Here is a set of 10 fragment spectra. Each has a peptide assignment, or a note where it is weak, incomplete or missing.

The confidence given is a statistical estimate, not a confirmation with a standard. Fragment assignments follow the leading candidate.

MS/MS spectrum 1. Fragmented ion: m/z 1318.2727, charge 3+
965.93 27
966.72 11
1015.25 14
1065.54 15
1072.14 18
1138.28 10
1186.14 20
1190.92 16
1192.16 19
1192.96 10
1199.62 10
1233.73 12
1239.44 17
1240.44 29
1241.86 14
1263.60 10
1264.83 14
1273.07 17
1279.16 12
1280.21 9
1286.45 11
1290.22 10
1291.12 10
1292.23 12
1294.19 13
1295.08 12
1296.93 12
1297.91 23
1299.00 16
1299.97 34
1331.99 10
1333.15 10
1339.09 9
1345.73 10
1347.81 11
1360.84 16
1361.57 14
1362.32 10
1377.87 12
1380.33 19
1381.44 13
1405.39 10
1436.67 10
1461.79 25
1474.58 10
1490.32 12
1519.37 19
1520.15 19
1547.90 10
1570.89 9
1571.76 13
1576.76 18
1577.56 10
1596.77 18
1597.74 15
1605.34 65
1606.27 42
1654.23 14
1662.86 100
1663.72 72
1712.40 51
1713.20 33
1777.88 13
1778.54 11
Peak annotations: no assignments
Peptide candidates: unassigned

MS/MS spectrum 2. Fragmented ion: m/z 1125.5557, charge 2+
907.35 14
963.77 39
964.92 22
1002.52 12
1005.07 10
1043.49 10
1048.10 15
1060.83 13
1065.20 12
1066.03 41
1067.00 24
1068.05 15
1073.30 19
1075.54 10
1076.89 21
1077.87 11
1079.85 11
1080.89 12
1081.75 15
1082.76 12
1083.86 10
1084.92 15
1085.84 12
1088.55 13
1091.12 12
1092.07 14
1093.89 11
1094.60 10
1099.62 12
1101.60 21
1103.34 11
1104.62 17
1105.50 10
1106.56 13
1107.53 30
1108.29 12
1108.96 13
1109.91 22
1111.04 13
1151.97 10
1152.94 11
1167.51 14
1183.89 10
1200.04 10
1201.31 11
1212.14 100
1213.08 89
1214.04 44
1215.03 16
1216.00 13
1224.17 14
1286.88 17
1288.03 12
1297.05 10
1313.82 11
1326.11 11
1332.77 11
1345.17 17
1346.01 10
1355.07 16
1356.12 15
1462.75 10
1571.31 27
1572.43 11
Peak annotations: no assignments
Peptide candidates: no peptide assigned

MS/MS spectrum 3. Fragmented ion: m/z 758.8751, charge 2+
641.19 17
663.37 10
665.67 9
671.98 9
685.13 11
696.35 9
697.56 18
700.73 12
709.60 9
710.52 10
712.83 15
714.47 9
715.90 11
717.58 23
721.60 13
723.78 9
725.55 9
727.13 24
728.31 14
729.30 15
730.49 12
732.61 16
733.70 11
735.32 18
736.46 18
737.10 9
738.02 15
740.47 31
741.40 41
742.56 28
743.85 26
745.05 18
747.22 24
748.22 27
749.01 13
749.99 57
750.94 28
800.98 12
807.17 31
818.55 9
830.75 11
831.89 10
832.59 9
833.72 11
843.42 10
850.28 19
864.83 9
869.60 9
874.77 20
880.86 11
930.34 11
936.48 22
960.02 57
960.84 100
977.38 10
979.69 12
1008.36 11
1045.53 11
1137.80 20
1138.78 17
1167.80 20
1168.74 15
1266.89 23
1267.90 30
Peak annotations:
717.58  y6
832.59  y7 +D
979.69  y8 +F
1167.80  y10 +ST
1266.89  y11 +V
869.60  b8-H2O
749.99  precursor-H2O++
1168.74  y10 iso1
Peptide candidates:
- HLVSTFDSPETQR: low, 55%

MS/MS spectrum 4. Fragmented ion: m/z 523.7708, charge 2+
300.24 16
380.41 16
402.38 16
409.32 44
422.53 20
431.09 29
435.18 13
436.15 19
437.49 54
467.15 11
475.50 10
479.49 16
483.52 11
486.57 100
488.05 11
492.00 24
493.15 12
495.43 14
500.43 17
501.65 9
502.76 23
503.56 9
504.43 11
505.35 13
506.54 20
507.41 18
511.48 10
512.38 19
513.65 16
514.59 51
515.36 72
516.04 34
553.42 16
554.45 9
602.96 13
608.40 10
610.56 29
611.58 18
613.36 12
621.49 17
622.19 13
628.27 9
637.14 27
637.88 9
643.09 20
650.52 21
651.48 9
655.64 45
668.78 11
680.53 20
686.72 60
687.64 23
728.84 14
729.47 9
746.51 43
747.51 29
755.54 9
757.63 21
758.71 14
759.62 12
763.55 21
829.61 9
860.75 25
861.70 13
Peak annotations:
650.52  y5
763.55  y6 +L
860.75  y7 +P
431.09  y7++
512.38  b4
746.51  y6-NH3
514.59  precursor-H2O++
651.48  y5 iso1
861.70  y7 iso1
Peptide candidates:
- WPLDLM[Oxidation]QK: medium, 65%

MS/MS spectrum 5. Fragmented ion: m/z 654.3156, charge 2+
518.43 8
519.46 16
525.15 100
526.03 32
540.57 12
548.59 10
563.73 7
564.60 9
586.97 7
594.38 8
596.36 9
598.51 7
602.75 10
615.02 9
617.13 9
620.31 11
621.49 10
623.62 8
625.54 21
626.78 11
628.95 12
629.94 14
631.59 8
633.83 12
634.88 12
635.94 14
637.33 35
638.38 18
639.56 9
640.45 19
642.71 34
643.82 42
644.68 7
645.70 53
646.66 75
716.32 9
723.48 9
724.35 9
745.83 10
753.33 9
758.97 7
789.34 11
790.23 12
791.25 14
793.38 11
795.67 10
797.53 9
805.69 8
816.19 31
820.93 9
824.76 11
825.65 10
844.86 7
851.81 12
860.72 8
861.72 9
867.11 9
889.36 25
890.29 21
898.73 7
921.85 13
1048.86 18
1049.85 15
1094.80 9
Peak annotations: no assignments
Peptide candidates: none found

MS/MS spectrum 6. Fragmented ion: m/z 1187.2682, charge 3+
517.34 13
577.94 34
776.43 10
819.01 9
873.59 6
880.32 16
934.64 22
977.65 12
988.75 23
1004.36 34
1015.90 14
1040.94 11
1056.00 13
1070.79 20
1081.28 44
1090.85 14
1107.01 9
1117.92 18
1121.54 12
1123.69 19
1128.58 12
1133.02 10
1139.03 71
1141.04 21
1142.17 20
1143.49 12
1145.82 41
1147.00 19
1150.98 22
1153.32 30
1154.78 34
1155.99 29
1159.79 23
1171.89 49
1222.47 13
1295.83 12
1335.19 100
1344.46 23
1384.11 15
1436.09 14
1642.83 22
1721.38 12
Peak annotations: no assignments
Peptide candidates: not identified

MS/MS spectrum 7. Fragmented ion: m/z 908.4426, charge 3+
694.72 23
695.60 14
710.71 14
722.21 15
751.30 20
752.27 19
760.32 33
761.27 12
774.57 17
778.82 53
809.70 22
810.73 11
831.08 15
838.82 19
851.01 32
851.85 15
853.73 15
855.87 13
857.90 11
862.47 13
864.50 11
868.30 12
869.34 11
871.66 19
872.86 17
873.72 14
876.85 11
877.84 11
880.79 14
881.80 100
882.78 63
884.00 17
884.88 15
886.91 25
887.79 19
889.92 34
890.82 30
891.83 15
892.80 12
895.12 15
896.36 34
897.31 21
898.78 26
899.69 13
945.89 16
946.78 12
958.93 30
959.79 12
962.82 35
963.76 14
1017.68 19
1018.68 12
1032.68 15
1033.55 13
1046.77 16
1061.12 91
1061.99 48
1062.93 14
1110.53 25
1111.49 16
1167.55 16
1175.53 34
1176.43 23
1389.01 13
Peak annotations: no assignments
Peptide candidates: not identified

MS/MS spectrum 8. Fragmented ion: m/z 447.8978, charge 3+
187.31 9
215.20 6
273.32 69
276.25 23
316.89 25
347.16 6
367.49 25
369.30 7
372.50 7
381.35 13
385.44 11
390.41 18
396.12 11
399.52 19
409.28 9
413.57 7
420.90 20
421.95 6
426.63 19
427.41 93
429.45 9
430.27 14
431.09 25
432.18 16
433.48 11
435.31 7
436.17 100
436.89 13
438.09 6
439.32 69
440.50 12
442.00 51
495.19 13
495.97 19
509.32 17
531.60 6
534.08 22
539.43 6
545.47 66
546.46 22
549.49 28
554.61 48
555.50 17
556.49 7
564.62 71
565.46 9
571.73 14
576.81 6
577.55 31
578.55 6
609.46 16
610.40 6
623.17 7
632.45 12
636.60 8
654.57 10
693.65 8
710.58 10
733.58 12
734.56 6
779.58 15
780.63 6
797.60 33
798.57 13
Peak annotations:
276.25  y2 +TR
545.47  y5 +PGD
273.32  y5++
632.45  y6 +S
316.89  y6++
733.58  y7 +T
367.49  y7++
564.62  y11++
215.20  b2 +TI
409.28  b4 +GH
609.46  b6 +TV
710.58  b7 +T
797.60  b8 +S
399.52  b8++
534.08  b11++ +PGD
430.27  y4-H2O
187.31  a2
442.00  precursor-H2O+++
546.46  y5 iso1
610.40  b6 iso1
734.56  y7 iso1
798.57  b8 iso1
Peptide candidates:
- TIGHTVTSPGDTR: medium, 65%

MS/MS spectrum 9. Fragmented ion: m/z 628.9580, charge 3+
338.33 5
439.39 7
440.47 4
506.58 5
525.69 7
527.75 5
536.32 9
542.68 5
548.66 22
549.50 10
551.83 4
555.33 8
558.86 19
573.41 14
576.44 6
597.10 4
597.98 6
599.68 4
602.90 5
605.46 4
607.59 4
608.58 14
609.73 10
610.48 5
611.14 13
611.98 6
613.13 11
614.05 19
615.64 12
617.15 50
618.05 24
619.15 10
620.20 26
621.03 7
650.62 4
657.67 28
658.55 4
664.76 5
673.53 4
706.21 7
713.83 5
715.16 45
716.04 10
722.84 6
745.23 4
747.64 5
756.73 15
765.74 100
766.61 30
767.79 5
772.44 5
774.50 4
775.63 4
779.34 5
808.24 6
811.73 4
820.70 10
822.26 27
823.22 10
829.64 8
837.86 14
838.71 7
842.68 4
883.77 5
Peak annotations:
614.05  y10++
657.67  y11++ +S
715.16  y12++ +D
765.74  y13++ +T
822.26  y14++ +I
Peptide candidates:
- ELITDSESFSHTFESR: medium, 70%

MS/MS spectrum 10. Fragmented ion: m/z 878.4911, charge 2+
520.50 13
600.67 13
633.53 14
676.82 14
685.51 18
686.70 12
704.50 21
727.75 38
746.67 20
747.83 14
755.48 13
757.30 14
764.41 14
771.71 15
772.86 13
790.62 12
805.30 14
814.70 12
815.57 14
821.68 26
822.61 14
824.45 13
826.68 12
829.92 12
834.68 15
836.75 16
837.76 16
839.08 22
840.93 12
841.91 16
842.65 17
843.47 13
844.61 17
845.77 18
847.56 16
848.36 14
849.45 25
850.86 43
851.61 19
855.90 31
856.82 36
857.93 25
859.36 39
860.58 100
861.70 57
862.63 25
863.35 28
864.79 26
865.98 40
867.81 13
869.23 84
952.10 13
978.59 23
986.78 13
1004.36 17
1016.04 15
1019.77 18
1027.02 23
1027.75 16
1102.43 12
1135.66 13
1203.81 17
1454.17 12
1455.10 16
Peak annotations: no assignments
Peptide candidates: unknown

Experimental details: Organism of origin: Selaginella moellendorffii. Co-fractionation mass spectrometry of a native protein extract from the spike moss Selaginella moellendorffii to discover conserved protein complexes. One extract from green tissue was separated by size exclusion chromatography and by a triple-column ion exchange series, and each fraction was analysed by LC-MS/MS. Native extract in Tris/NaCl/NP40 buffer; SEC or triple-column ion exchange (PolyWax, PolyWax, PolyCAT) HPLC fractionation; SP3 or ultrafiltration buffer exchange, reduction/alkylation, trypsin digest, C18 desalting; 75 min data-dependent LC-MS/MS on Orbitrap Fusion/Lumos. Protease for the digest: trypsin. The instrument in this experiment was Orbitrap Fusion Lumos. Fragment tolerance: 0.5 m/z.